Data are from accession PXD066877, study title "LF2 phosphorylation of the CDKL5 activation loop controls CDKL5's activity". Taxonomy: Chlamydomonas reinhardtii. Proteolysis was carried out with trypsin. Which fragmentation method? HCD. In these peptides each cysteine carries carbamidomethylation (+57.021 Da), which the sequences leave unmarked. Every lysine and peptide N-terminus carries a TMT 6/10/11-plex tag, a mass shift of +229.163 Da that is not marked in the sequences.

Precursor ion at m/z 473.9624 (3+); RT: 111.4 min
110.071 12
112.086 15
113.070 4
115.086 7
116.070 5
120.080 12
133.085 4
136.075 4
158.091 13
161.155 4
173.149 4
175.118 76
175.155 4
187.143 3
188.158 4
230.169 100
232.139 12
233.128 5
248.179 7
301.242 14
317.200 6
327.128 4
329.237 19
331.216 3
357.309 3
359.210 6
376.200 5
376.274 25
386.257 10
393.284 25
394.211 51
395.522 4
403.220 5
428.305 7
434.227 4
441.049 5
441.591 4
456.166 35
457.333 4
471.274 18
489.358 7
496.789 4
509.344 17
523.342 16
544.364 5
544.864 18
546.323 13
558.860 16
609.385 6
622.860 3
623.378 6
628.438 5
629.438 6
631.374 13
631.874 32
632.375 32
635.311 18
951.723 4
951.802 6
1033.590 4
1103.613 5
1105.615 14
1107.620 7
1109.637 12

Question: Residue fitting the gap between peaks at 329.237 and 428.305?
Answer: Difference 99.068, in line with valine (V) (residue mass 99.068).

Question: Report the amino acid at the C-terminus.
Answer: Arginine (R)

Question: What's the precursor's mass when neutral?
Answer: Subtract 1.00728 from the m/z and multiply the result by 3: 1418.865 Da.

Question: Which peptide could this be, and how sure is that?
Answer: VVKPYAER
Certainty: 99%
Could also be: none found

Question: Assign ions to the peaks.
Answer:
y1 175.118
y5 635.311
y6(2+) 496.789
y7(2+) 546.323
b1 329.237
b2 428.305
b3(2+) 393.284
b5(2+) 523.342
b6(2+) 558.860
b7(2+) 623.378
y1-NH3 158.091
a1 301.242
imm R-NH3 112.086
imm Y 136.075
tag ion 230.169